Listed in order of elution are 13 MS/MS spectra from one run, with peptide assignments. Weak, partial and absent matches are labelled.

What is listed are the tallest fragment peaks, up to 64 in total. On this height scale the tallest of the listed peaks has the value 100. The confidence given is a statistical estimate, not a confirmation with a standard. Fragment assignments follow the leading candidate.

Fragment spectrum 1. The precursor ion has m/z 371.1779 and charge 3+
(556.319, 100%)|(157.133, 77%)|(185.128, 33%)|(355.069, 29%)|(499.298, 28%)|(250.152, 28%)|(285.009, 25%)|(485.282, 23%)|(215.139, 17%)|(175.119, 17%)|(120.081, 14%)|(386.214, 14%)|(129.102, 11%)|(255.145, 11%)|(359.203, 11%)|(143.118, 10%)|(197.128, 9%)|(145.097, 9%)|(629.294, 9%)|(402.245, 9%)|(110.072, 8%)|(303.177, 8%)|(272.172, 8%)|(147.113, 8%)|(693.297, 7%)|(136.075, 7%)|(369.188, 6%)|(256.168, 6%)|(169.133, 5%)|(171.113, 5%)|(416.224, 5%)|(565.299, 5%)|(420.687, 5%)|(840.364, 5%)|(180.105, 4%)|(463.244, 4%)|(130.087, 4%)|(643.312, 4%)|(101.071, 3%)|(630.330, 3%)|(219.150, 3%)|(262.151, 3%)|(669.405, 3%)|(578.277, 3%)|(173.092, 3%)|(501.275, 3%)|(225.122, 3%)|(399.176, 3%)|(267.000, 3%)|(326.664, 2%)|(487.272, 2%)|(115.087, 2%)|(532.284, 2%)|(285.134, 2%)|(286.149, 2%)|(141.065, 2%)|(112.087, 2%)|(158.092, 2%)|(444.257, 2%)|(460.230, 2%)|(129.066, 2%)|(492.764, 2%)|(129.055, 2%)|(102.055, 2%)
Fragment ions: 147.113: y1 | 463.244: y3 | 578.277: y4 | 693.297: y5 | 840.364: y6 | 420.687: y6 2+ | 173.092: b2 | 129.102: y1-H2O | 130.087: y1-NH3 | 145.097: a2 | 112.087: immonium R-NH3 | 120.081: immonium F
Leading candidate: TAVFDDC[+57.0215]RK
Match confidence: 90%

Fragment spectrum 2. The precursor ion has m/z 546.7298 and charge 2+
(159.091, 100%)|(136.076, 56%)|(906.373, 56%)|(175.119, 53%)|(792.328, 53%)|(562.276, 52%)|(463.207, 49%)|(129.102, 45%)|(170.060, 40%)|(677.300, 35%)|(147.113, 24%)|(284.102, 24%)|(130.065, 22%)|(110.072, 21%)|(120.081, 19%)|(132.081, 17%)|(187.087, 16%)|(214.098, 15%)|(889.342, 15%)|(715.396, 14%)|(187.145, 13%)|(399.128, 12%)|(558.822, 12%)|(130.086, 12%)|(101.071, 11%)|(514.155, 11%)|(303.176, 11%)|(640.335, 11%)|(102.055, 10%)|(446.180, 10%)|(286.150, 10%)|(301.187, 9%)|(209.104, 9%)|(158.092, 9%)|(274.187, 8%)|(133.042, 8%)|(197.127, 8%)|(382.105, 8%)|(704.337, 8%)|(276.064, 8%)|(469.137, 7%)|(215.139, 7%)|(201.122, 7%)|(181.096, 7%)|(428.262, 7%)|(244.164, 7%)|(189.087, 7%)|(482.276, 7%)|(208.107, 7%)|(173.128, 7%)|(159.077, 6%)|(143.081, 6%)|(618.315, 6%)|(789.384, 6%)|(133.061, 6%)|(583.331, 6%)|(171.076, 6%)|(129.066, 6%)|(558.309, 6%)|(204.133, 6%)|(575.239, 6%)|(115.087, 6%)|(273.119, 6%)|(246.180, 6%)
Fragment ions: 175.119: y1 | 303.176: y2 | 463.207: y3 | 562.276: y4 | 677.300: y5 | 792.328: y6 | 906.373: y7 | 158.092: y1-NH3 | 286.150: y2-NH3 | 446.180: y3-NH3 | 889.342: y7-NH3 | 284.102: b2-NH3 | 399.128: b3-NH3 | 514.155: b4-NH3 | 101.071: immonium Q | 133.042: immonium C(cam) | 159.091: immonium W
Leading candidate: WNDDVC[+57.0215]QR
Match confidence: 99%

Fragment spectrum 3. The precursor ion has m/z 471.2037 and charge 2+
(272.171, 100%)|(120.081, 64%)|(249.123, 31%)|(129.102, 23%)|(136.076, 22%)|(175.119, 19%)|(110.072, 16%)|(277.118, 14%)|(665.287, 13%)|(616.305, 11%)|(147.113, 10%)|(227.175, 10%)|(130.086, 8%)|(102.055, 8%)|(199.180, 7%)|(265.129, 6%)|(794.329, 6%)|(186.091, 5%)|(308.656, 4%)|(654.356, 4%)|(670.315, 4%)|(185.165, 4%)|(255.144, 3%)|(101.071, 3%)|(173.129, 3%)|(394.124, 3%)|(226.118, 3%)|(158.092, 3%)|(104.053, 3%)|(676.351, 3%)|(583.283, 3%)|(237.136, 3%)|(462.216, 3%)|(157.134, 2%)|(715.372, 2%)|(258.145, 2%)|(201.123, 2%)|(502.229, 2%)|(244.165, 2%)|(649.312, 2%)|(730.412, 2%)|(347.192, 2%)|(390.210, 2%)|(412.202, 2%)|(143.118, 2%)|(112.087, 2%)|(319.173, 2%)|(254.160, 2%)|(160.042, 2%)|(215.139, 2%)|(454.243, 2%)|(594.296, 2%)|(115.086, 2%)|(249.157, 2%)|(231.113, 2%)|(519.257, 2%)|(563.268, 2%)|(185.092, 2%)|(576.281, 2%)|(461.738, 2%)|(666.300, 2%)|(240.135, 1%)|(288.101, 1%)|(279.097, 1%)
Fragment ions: 175.119: y1 | 272.171: y2 | 502.229: y4 | 665.287: y5 | 794.329: y6 | 277.118: b2 | 158.092: y1-NH3 | 254.160: y2-H2O | 255.144: y2-NH3 | 249.123: a2 | 279.097: int YD | 394.124: int YDD | 102.055: immonium E | 112.087: immonium R-NH3 | 120.081: immonium F | 136.076: immonium Y
Leading candidate: FEYDDPR
Match confidence: 99%

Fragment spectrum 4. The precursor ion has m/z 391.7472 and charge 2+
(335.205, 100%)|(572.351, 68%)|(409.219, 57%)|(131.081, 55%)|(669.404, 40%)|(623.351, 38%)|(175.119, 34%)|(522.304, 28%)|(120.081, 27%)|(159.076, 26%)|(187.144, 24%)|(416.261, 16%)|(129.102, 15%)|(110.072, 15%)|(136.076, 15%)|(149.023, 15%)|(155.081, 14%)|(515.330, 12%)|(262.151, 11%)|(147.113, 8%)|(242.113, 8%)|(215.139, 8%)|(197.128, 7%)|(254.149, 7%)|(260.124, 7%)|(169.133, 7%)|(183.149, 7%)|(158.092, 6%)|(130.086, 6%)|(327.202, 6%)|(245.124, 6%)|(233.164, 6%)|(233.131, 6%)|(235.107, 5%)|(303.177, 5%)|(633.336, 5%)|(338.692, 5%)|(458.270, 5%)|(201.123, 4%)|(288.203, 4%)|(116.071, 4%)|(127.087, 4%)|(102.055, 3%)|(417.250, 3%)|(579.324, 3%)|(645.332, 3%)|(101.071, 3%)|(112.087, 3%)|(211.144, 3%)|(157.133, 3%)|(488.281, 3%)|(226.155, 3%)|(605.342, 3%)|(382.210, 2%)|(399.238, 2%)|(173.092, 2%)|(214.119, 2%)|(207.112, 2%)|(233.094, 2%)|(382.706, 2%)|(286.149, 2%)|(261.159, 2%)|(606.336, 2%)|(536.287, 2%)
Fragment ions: 175.119: y1 | 303.177: y2 | 416.261: y3 | 515.330: y4 | 572.351: y5 | 669.404: y6 | 335.205: y6 2+ | 211.144: b2 | 158.092: y1-NH3 | 286.149: y2-NH3 | 399.238: y3-NH3 | 183.149: a2 | 254.149: int PGV | 101.071: immonium Q | 112.087: immonium R-NH3
Leading candidate: IPGVLQR
Match confidence: 99%

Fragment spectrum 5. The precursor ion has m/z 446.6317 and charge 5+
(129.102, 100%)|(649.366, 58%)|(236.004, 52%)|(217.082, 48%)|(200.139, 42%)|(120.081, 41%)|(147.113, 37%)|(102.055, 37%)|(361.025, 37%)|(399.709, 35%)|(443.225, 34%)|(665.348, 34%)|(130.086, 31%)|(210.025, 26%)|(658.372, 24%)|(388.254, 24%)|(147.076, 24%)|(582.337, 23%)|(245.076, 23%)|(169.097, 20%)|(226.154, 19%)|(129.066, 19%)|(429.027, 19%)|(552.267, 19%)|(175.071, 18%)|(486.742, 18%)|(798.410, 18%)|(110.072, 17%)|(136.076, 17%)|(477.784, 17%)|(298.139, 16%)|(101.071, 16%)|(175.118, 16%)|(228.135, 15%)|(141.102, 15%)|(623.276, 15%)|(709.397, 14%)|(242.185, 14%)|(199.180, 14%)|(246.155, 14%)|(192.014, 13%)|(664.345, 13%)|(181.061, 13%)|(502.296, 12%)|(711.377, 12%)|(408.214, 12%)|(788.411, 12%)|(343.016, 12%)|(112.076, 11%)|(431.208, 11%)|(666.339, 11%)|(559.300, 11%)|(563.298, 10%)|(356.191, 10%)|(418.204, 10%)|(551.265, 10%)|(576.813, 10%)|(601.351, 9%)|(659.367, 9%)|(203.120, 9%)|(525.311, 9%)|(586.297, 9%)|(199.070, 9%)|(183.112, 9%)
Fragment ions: 147.113: y1 | 388.254: y4 | 525.311: y5 | 582.337: y6 | 711.377: y7 | 356.191: y7 2+ | 798.410: y8 | 399.709: y8 2+ | 443.225: y9 2+ | 486.742: y10 2+ | 226.154: b2 | 559.300: b4 | 658.372: b5 | 477.784: b8 2+ | 129.102: y1-H2O | 130.086: y1-NH3 | 242.185: y2-H2O | 576.813: b10-H2O 2+ | 664.345: b12-NH3 2+ | 298.139: int PAE | 431.208: int PWF | 102.055: immonium E | 110.072: immonium H | 120.081: immonium F
Leading candidate: KPWFVKPAESSSSSEGHGALK
Match confidence: 99%

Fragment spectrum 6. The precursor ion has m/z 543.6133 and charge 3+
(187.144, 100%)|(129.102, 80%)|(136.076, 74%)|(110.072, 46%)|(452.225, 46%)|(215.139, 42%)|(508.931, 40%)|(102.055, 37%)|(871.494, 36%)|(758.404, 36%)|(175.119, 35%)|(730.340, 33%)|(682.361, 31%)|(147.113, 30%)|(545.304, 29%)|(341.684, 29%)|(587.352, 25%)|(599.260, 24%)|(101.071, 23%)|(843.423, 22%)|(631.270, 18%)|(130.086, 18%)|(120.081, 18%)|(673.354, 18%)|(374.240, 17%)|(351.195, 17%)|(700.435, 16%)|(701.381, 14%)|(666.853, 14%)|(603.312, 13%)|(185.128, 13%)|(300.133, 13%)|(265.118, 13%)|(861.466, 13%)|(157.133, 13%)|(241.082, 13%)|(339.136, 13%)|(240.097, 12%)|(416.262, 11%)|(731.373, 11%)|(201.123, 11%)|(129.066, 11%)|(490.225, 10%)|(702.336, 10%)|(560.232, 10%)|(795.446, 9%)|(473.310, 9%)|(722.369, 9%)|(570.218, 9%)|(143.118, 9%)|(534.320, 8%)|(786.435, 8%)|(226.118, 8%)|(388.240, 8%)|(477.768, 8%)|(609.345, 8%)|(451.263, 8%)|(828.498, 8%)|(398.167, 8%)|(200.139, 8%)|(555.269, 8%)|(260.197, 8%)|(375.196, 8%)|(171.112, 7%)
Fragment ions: 147.113: y1 | 260.197: y2 | 374.240: y3 | 473.310: y4 | 587.352: y5 | 700.435: y6 | 828.498: y7 | 129.102: y1-H2O | 130.086: y1-NH3 | 240.097: b2-NH3 | 398.167: b4-NH3 | 101.071: a1 | 102.055: immonium E
Leading candidate: QQGTQEEQLNVNLK
Match confidence: 90%

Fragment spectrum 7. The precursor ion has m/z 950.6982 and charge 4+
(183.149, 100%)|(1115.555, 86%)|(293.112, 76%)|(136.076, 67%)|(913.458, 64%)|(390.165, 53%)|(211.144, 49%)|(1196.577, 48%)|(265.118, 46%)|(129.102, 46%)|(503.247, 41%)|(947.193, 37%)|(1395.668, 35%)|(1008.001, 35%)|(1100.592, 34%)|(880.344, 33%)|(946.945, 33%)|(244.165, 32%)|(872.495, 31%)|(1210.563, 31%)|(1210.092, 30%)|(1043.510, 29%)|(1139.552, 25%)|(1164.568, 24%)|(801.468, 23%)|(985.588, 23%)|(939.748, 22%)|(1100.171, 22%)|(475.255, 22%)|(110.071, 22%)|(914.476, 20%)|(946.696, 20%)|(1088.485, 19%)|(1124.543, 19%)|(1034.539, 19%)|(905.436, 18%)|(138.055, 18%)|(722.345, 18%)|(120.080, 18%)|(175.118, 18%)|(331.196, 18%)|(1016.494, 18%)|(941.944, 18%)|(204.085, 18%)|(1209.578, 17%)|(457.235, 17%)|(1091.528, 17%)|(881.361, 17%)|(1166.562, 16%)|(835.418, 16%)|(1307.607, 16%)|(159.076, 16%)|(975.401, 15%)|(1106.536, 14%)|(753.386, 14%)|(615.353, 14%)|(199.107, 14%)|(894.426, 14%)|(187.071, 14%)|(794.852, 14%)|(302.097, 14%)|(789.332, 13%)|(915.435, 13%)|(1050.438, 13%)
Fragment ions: 244.165: y2 | 331.196: y3 | 913.458: y8 | 457.235: y8 2+ | 1139.552: y10 | 1196.577: y11 | 1395.668: y13 | 1016.494: y19 2+ | 1115.555: y21 2+ | 1209.578: y23 2+ | 293.112: b2 | 390.165: b3 | 503.247: b4 | 905.436: b8 | 129.102: y1-H2O | 1307.607: y12-NH3 | 1106.536: y21-H2O 2+ | 265.118: a2 | 475.255: a4 | 159.076: int SA | 183.149: int PI-CO | 199.107: int TP | 211.144: int PI | 110.071: immonium H | 120.080: immonium F | 136.076: immonium Y
Leading candidate: YEPIPFSASM[+15.9949]NESTPTGITDHIAQGPEPNLEESPK
Match confidence: 90%

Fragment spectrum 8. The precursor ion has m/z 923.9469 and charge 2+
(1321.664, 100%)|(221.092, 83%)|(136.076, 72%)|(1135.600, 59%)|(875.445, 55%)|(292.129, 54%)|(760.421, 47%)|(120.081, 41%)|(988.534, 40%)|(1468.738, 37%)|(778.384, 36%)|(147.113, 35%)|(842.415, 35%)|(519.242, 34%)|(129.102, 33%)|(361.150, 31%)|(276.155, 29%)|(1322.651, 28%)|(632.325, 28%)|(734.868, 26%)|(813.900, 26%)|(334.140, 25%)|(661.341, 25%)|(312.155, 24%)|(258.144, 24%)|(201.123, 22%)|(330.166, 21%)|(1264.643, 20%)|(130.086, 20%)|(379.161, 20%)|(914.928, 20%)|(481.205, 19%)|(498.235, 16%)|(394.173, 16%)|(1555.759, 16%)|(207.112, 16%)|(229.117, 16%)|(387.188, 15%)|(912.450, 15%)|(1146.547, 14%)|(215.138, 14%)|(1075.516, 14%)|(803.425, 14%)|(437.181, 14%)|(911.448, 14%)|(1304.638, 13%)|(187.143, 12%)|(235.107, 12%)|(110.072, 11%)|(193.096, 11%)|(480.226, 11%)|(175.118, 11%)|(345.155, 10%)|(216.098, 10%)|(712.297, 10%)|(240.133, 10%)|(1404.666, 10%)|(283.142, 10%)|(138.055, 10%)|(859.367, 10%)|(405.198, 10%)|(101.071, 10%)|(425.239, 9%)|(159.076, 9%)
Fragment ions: 147.113: y1 | 276.155: y2 | 405.198: y3 | 519.242: y4 | 632.325: y5 | 760.421: y6 | 875.445: y7 | 988.534: y8 | 1135.600: y9 | 1264.643: y10 | 1321.664: y11 | 661.341: y11 2+ | 1468.738: y12 | 734.868: y12 2+ | 1555.759: y13 | 778.384: y13 2+ | 813.900: y14 2+ | 842.415: y15 2+ | 221.092: b2 | 292.129: b3 | 379.161: b4 | 712.297: b7 | 859.367: b8 | 129.102: y1-H2O | 130.086: y1-NH3 | 258.144: y2-H2O | 387.188: y3-H2O | 1304.638: y11-NH3 | 361.150: b4-H2O | 193.096: a2 | 159.076: int AS | 201.123: int ID-CO | 207.112: int SF-CO | 216.098: int GAS | 229.117: int ID | 235.107: int SF | 334.140: int FGE | 481.205: int FGEF | 120.081: immonium F | 136.076: immonium Y
Leading candidate: YGASFGEFIDKLNEEK
Match confidence: 99%

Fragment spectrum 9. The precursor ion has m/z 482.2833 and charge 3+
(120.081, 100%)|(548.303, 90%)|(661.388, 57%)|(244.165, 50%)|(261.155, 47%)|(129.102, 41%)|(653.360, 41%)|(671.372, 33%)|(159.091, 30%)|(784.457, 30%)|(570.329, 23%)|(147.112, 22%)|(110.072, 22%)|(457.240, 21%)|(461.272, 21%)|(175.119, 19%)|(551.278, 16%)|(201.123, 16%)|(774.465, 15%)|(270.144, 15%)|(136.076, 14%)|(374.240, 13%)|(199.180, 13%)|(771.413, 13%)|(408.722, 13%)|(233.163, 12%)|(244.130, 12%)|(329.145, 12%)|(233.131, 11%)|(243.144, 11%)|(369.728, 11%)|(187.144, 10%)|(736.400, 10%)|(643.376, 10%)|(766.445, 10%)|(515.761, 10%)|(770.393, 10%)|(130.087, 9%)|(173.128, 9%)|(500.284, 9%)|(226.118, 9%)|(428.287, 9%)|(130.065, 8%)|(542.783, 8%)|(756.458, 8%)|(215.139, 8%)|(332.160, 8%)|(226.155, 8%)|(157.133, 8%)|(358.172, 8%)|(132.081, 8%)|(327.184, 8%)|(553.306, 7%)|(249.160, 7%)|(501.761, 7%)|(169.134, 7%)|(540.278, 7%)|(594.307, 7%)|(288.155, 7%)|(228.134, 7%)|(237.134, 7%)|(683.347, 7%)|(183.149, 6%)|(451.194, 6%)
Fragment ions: 147.112: y1 | 261.155: y2 | 374.240: y3 | 461.272: y4 | 548.303: y5 | 661.388: y6 | 774.465: y7 | 243.144: b2 | 358.172: b3 | 457.240: b4 | 570.329: b5 | 671.372: b6 | 784.457: b7 | 129.102: y1-H2O | 130.087: y1-NH3 | 244.130: y2-NH3 | 643.376: y6-H2O | 756.458: y7-H2O | 226.118: b2-NH3 | 653.360: b6-H2O | 327.184: b6-H2O 2+ | 766.445: b7-H2O | 173.128: int LS-CO | 187.144: int LT-CO | 201.123: int LS | 215.139: int LT | 228.134: int IN | 270.144: int LSS-H2O | 288.155: int LSS | 329.145: int NDV
Leading candidate: KNDVLTLLSSINK
Match confidence: 99%

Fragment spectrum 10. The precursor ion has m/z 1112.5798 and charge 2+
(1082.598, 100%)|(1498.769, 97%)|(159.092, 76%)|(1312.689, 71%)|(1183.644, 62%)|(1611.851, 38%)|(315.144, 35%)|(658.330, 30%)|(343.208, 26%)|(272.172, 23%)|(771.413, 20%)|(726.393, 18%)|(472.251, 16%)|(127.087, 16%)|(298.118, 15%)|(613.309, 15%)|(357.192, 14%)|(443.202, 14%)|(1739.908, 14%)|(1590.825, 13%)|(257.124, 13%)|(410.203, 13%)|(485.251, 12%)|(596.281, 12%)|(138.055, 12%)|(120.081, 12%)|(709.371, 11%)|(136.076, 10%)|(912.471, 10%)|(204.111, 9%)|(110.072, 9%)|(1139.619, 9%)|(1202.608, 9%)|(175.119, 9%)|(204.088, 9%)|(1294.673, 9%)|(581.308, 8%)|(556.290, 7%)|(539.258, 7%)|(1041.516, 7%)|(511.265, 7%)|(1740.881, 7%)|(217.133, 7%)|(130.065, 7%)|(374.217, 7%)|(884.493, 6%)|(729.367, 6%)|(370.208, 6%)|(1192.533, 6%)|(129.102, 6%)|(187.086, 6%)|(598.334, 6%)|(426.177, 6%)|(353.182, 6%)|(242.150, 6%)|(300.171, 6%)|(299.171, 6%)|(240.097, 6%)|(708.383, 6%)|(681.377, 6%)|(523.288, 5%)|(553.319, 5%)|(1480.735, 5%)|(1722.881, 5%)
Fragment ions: 175.119: y1 | 272.172: y2 | 343.208: y3 | 472.251: y4 | 658.330: y5 | 771.413: y6 | 884.493: y7 | 1082.598: y9 | 1183.644: y10 | 1312.689: y11 | 1498.769: y12 | 1611.851: y13 | 1739.908: y14 | 357.192: b3 | 485.251: b4 | 613.309: b5 | 726.393: b6 | 912.471: b7 | 1041.516: b8 | 1294.673: y11-H2O | 1722.881: y14-NH3 | 596.281: b5-NH3 | 708.383: b6-H2O | 709.371: b6-NH3 | 242.150: int QL | 257.124: int QQ | 300.171: int LW | 315.144: int WQ | 370.208: int QQL | 443.202: int WQQ | 556.290: int LWQQ | 159.092: immonium W
Leading candidate: GLWQQLWETPTLLWEAPR
Match confidence: 99%

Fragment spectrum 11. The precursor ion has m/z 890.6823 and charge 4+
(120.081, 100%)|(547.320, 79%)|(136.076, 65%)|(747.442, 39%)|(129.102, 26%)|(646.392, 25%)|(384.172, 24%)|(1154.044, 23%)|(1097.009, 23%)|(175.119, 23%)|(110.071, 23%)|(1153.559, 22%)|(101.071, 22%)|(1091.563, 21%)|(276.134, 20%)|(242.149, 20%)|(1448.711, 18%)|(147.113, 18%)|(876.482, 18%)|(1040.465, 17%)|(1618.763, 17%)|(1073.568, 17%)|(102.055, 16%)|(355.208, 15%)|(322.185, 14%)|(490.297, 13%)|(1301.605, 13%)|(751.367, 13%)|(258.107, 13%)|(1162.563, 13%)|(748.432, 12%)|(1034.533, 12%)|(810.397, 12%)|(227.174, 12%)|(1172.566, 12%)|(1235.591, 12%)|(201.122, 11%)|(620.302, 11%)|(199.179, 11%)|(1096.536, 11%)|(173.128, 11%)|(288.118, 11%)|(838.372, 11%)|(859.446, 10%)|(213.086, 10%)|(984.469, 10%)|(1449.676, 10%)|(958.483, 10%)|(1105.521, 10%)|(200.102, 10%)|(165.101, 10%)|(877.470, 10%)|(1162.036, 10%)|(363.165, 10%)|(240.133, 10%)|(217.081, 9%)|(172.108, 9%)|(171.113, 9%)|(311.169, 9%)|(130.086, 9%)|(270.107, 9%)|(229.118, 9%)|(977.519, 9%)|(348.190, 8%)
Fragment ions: 175.119: y1 | 490.297: y4 | 547.320: y5 | 646.392: y6 | 747.442: y7 | 876.482: y8 | 977.519: y9 | 1034.533: y10 | 1091.563: y11 | 859.446: y8-NH3 | 1073.568: y11-H2O | 270.107: int GTE-H2O | 288.118: int GTE | 363.165: int FGGT | 101.071: immonium Q | 102.055: immonium E | 110.071: immonium H | 120.081: immonium F
Leading candidate: [-17.0265]-QDPLSHFNM[+15.9949]DTLLMTTHNLLFGGTETVGTTLR
Match confidence: 50%
Next best: [-17.0265]-QDPLSHFNMDTLLM[+15.9949]TTHNLLFGGTETVGTTLR (confidence 40%)
The peaks do not settle the modification site.

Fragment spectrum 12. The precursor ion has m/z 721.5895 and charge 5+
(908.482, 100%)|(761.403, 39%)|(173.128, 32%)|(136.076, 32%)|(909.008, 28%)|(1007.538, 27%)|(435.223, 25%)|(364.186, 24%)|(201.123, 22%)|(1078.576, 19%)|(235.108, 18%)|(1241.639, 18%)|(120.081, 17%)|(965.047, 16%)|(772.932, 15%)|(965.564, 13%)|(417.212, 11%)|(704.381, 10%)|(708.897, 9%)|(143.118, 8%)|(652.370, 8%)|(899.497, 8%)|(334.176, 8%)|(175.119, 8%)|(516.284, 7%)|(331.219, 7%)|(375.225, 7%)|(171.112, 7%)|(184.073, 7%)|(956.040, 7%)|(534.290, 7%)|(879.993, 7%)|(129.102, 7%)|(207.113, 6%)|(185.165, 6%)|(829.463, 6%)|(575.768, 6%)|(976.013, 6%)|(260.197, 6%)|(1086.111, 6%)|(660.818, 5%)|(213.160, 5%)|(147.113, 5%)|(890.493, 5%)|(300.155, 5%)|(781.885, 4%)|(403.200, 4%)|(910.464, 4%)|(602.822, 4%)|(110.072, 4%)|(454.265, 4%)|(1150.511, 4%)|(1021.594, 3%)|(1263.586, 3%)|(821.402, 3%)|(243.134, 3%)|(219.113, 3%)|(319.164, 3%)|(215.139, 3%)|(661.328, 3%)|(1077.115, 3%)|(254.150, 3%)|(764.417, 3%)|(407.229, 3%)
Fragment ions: 175.119: y1 | 331.219: y2 | 602.822: y10 2+ | 652.370: y11 2+ | 708.897: y12 2+ | 772.932: y13 2+ | 829.463: y14 2+ | 879.993: y15 2+ | 965.047: y17 2+ | 1021.594: y18 2+ | 1086.111: y19 2+ | 899.497: y25 3+ | 821.402: b8 | 1150.511: b12 | 575.768: b12 2+ | 1263.586: b13 | 660.818: b14 2+ | 781.885: b16 2+ | 764.417: y13-NH3 2+ | 956.040: y17-H2O 2+ | 1077.115: y19-H2O 2+ | 110.072: immonium H
Leading candidate: NDLAHGVNSGQGLGIEIIGTLQLVLC[+57.0215]VLATTDRR
Match confidence: 90%
Likely interfering peptide: SIYAVFGSEIDLK/2 at m/z 721.38, with 147.113: y1 | 201.123: b2 | 260.197: y2 | 364.186: b3 | 375.225: y3 | 435.223: b4 | 534.290: b5 | 704.381: y6 | 761.403: y7 | 1007.538: y9 | 1078.576: y10 | 1241.639: y11

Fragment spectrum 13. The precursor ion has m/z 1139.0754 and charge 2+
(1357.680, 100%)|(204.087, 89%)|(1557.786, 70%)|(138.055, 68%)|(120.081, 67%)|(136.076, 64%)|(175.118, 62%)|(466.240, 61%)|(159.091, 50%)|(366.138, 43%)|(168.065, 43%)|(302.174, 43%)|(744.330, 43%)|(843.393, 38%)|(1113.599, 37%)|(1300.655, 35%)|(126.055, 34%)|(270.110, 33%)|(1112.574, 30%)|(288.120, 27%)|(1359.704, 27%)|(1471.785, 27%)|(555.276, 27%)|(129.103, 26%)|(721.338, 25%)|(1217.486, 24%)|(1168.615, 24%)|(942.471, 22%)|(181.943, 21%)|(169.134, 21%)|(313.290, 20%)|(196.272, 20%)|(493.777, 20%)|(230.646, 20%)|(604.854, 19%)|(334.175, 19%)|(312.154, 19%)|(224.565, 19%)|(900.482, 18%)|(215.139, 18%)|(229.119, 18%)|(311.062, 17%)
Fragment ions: 175.118: y1 | 466.240: y3 | 744.330: y5 | 843.393: y6 | 942.471: y7 | 1112.574: y9 | 1300.655: y11 | 1357.680: y12 | 1557.786: y14 | 288.120: b3 | 270.110: b3-H2O | 555.276: b6-H2O | 215.139: int TI | 120.081: immonium F | 136.076: immonium Y
Leading candidate: ADTIATFSIGSTGIVVYDYQR
Match confidence: 99%

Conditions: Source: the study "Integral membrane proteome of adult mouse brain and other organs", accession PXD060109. The sample comes from Mus musculus. Digestion enzyme: trypsin.